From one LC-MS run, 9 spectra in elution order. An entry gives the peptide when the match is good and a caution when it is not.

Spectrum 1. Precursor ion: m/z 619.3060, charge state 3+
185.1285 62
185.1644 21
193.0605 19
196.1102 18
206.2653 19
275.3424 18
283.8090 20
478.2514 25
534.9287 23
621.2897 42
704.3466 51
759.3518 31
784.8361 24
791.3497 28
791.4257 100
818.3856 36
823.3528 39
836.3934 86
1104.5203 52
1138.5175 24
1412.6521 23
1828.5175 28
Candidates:
1) AILTESHGTQNPETETK, 0.90
Organism: Chlorobaculum tepidum
Fragment ions: 185.1285 [b2], 478.2514 [y4], 621.2897 [y11 2+], 704.3466 [y6], 818.3856 [y7], 836.3934 [y15 2+], 1104.5203 [y10]

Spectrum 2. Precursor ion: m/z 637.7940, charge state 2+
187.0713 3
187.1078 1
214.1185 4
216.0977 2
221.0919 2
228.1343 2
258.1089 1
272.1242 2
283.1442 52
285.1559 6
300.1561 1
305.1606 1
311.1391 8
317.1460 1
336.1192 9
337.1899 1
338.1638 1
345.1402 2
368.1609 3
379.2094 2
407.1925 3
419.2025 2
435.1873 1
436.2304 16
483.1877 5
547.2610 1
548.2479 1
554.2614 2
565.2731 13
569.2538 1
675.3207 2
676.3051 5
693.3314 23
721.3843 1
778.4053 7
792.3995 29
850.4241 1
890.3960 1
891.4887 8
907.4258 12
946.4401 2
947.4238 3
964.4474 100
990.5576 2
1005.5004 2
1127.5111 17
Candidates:
1) FYGDVQEGGFR, 0.99
Organism: Chlorobaculum tepidum
Fragment ions: 187.0713 [internal-EG], 221.0919 [internal-YG], 228.1343 [internal-VQ], 258.1089 [internal-QE], 272.1242 [internal-GDV], 305.1606 [y2-NH3], 311.1391 [b2], 336.1192 [internal-YGD], 338.1638 [y6-H2O 2+], 368.1609 [b3], 379.2094 [y3], 419.2025 [y4-NH3], 435.1873 [internal-YGDV], 436.2304 [y4], 483.1877 [b4], 547.2610 [y5-H2O], 548.2479 [y5-NH3], 565.2731 [y5], 675.3207 [y6-H2O], 676.3051 [y6-NH3], 693.3314 [y6], 792.3995 [y7], 890.3960 [y8-NH3], 907.4258 [y8], 946.4401 [y9-H2O], 947.4238 [y9-NH3], 964.4474 [y9], 1127.5111 [y10]

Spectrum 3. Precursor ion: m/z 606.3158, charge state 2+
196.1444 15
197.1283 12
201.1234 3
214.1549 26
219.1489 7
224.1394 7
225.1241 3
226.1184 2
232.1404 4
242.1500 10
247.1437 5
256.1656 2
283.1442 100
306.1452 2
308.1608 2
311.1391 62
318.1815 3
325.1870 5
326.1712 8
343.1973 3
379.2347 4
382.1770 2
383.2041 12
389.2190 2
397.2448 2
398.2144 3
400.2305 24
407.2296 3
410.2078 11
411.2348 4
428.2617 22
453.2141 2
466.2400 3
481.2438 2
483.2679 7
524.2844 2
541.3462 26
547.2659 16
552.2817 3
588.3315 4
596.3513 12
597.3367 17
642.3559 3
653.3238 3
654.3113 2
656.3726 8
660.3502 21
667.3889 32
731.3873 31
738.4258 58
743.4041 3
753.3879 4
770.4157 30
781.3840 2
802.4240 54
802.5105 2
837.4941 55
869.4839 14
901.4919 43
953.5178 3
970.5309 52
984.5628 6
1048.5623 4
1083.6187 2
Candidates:
1) YFVAAIM(ox)PQR, 0.99
Organism: Chlorobaculum tepidum
Fragment ions: 219.1489 [internal-FV-CO], 226.1184 [internal-PQ], 242.1500 [internal-VAA], 247.1437 [internal-FV], 256.1656 [internal-AAI], 283.1442 [a2], 311.1391 [b2], 318.1815 [internal-FVA], 383.2041 [y3-NH3], 389.2190 [internal-FVAA], 400.2305 [y3], 410.2078 [b3], 481.2438 [b4], 483.2679 [y4-CH4SO], 524.2844 [a5], 547.2659 [y4], 552.2817 [b5], 596.3513 [y5-CH4SO], 660.3502 [y5], 667.3889 [y6-CH4SO], 731.3873 [y6], 738.4258 [y7-CH4SO], 802.4240 [y7], 837.4941 [y8-CH4SO], 901.4919 [y8], 984.5628 [y9-CH4SO], 1048.5623 [y9]

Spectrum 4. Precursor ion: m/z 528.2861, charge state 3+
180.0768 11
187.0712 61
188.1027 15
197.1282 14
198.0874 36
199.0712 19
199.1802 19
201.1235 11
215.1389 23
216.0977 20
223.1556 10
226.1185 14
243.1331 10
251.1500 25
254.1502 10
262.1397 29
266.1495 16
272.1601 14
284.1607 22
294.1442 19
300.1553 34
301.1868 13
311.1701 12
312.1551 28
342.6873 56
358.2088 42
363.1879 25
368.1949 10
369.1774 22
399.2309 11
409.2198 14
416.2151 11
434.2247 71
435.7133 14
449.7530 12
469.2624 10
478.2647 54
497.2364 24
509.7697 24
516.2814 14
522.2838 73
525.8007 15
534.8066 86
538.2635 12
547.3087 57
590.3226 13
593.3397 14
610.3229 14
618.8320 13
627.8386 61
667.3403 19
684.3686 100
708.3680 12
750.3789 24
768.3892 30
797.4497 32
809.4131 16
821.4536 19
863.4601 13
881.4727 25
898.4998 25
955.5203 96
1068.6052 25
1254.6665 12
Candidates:
1) QSIGELGTIHIATDK, 0.99
Organism: Chlorobaculum tepidum
Fragment ions: 187.0712 [internal-GE], 188.1027 [a2], 197.1282 [internal-TI-H2O], 198.0874 [b2-H2O], 199.0712 [b2-NH3], 201.1235 [internal-SI], 215.1389 [internal-TI], 216.0977 [b2], 223.1556 [internal-IH-CO], 243.1331 [internal-EL], 251.1500 [internal-IH], 254.1502 [internal-LGT-H2O], 262.1397 [y2], 272.1601 [internal-LGT], 300.1553 [internal-IGE], 301.1868 [a3], 311.1701 [b3-H2O], 312.1551 [b3-NH3], 342.6873 [y6 2+], 363.1879 [y3], 368.1949 [b4-H2O], 369.1774 [b4-NH3], 399.2309 [y7 2+], 409.2198 [internal-GTIH], 416.2151 [y4-H2O], 434.2247 [y4], 449.7530 [y8 2+], 469.2624 [y9-H2O 2+], 478.2647 [y9 2+], 497.2364 [b5-H2O], 509.7697 [b10-H2O 2+], 522.2838 [precursor-H2O 3+], 525.8007 [y10-H2O 2+], 534.8066 [y10 2+], 547.3087 [y5], 590.3226 [y11-H2O 2+], 610.3229 [b6-H2O], 618.8320 [y12-H2O 2+], 627.8386 [y12 2+], 667.3403 [b7-H2O], 684.3686 [y6], 768.3892 [b8-H2O], 797.4497 [y7], 881.4727 [b9-H2O], 898.4998 [y8], 955.5203 [y9], 1068.6052 [y10], 1254.6665 [y12]

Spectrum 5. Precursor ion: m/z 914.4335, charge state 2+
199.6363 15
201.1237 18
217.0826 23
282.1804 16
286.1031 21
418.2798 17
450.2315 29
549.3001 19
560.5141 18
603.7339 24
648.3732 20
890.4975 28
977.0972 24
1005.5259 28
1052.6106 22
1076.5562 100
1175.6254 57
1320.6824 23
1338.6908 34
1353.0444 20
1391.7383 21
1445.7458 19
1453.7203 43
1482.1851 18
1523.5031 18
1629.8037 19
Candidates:
1) TDSADYVADEIVVSSTR, 0.99
Organism: Chlorobaculum tepidum
Fragment ions: 217.0826 [b2], 286.1031 [b3-H2O], 450.2315 [y4], 549.3001 [y5], 648.3732 [y6], 890.4975 [y8], 1005.5259 [y9], 1076.5562 [y10], 1175.6254 [y11], 1320.6824 [y12-H2O], 1338.6908 [y12], 1453.7203 [y13]

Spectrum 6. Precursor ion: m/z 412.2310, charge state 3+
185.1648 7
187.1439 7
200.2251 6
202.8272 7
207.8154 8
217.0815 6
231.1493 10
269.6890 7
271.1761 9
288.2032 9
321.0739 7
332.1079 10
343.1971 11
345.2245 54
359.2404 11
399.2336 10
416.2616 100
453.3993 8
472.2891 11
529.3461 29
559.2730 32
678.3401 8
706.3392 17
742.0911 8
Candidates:
1) KVDTDFLAGIR, 0.99
Organism: Chlorobaculum tepidum
Fragment ions: 217.0815 [internal-DT], 271.1761 [y2-NH3], 288.2032 [y2], 332.1079 [internal-DTD], 343.1971 [b3], 345.2245 [y3], 399.2336 [y4-NH3], 416.2616 [y4], 529.3461 [y5], 559.2730 [b5], 706.3392 [b6]

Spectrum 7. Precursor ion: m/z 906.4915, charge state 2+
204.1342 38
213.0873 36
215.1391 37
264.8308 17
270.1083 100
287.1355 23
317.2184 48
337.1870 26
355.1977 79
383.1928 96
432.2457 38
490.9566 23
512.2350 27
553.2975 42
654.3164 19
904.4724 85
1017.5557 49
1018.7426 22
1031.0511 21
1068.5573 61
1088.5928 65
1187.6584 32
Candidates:
1) ELPDGLVAIGGGSTIDLGK, 0.90
Organism: Chlorobaculum tepidum
Fragment ions: 204.1342 [y2], 213.0873 [internal-PD], 215.1391 [a2], 270.1083 [internal-PDG], 317.2184 [y3], 383.1928 [internal-LPDG], 432.2457 [y4], 512.2350 [b5], 553.2975 [internal-PDGLVA], 904.4724 [y10], 1017.5557 [y11], 1088.5928 [y12], 1187.6584 [y13]

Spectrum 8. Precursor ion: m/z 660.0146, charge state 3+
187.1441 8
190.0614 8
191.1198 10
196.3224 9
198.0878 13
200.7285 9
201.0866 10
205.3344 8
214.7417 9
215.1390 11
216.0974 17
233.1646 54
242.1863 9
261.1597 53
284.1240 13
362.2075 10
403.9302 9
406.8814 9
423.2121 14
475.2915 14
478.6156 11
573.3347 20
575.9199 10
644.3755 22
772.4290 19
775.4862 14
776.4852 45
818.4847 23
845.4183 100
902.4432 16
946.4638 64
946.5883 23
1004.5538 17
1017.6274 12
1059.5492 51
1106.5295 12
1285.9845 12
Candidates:
1) YGAEPETVVFLQATSPLR, 0.60
Fragment ions: 573.3347 [y5], 644.3755 [y6], 772.4290 [y7], 946.4638 [b9]

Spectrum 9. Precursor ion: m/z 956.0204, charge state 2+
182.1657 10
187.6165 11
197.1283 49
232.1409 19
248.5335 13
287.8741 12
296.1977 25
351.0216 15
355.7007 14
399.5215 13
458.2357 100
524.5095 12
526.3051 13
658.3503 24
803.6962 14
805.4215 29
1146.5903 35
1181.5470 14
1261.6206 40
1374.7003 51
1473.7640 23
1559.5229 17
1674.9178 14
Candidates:
1) GAIPVVLDNNLFSIPEGR, 0.90
Organism: Chlorobaculum tepidum
Fragment ions: 197.1283 [internal-PV], 232.1409 [y2], 296.1977 [internal-PVV], 458.2357 [y4], 658.3503 [y6], 805.4215 [y7], 1146.5903 [y10], 1261.6206 [y11], 1374.7003 [y12], 1473.7640 [y13]

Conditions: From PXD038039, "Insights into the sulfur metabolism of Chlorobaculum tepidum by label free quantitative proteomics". The biological source of the sample is Chlorobaculum tepidum TLS. The sample: material: extracellular sulfur globules; time: 20 hours post incubation. The proteins were cleaved with trypsin. Fragmentation used: HCD.